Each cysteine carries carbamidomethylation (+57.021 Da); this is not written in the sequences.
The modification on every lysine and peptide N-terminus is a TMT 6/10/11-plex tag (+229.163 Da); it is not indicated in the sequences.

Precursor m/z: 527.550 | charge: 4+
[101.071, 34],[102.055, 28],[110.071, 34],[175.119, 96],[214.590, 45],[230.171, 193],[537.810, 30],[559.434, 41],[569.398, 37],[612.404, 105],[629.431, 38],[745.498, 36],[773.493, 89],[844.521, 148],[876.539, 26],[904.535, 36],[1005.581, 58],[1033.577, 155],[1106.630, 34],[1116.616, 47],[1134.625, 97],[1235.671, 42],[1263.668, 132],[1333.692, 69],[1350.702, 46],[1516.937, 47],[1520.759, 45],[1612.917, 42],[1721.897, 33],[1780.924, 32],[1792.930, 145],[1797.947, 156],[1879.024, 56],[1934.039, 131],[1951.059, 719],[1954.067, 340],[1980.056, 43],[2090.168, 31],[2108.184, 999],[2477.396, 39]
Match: KGEMETESQPKR
ID confidence: 99%
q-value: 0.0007
Species: Homo sapiens
Identified fragments:
101.071  Q immonium
102.055  E immonium
175.119  y1
230.171  whole tag
537.810  y7 2+
559.434  a1
612.404  y3-NH3
629.431  y3
745.498  a3
773.493  b3
844.521  y5
876.539  a4
904.535  b4
1005.581  a5
1033.577  b5
1106.630  a6
1116.616  b6-H2O
1134.625  b6
1235.671  a7
1263.668  b7
1350.702  b8
1520.759  y11

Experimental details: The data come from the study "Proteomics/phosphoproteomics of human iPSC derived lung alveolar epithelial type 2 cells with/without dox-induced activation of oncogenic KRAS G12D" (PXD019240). Organism(s): Homo sapiens. Conditions of this sample: strain: iPSC line with NKX2-1 GFP and SFTPC tdTomato reporters; material: iPSC-derived alveolar epithelial type 2 cells; genotype: doxycycline-inducible KRAS G12D in AAVS1; extract: whole proteome; tmt mix: doxycycline vs vehicle. Proteins were proteolysed with trypsin. Instrument for these spectra: Q Exactive HF-X. These are deconvoluted peaks, so an ion of higher charge, the precursor included, can appear at its 1+ m/z.